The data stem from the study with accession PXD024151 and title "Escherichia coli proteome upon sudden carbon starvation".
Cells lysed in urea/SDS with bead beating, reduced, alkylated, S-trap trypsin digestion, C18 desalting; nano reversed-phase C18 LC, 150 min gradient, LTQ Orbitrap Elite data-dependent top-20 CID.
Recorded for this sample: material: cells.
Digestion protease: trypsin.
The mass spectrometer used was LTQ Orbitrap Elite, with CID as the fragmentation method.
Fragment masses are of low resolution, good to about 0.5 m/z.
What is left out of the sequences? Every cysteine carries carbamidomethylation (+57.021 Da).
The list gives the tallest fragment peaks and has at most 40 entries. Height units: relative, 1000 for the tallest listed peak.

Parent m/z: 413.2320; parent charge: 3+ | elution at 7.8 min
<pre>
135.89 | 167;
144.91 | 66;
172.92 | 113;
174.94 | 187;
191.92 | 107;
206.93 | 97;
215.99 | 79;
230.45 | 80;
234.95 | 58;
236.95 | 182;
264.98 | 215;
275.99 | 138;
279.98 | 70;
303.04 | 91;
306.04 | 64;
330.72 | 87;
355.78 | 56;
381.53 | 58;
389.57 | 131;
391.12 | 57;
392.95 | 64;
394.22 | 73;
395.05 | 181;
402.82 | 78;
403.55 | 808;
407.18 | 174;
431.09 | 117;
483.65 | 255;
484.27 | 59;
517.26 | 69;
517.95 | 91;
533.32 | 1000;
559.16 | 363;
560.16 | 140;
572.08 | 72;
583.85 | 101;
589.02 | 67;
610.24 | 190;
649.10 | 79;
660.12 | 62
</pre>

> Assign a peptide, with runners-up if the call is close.
ATVSRPVSHQR
Match probability: 0.99

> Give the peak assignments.
a2 (144.91) | b2 (172.92) | y1 (174.94) | y2 (303.04) | y10+++ (389.57) | p-H2O+++ (407.18) | y8++ (483.65) | y9++ (533.32) | y10++ (583.85)

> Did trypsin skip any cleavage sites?
It has none.

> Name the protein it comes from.
DNA helicase II (uvrD, P03018), residues 648 to 658.

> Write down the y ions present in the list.
y1, y2, y8, y9 and y10.